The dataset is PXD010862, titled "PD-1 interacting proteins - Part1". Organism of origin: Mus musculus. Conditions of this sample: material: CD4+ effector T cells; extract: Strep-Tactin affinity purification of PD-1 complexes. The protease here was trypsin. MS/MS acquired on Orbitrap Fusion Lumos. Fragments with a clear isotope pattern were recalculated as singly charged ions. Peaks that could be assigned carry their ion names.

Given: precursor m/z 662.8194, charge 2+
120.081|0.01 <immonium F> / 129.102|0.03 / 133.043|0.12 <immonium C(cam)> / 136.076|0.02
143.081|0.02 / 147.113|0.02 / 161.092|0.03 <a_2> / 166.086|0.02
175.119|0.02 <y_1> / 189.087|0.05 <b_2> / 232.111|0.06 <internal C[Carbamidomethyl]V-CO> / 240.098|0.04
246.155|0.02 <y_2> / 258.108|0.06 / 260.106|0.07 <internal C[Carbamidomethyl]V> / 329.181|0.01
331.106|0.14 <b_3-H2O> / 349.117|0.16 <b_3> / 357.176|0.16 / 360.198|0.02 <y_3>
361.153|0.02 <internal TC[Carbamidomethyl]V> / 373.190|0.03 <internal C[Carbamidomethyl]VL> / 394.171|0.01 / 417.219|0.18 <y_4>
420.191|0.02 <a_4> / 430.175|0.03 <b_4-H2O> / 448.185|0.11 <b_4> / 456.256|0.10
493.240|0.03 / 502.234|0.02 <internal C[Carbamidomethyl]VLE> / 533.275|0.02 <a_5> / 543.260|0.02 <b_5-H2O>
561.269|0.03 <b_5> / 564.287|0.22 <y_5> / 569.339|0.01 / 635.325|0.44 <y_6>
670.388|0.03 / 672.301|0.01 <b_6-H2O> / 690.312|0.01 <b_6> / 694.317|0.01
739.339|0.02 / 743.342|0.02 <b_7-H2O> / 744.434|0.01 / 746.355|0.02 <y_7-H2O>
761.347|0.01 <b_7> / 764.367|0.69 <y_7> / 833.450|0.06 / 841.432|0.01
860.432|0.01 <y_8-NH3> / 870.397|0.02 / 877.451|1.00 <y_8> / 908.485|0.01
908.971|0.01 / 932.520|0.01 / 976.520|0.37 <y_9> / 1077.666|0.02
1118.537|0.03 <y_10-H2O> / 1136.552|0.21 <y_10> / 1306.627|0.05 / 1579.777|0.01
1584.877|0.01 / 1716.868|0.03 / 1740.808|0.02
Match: STC[Carbamidomethyl]VLEAFGNAR (prob. 0.99)
Share of listed intensity explained: 82%
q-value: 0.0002
From protein: Unconventional myosin-Ig (Myo1g, Q5SUA5)
Position in protein: 147-158
Taxon: Mus musculus
Neutral mass: 1323.624 Da
Order not shown by the fragments: S1-T2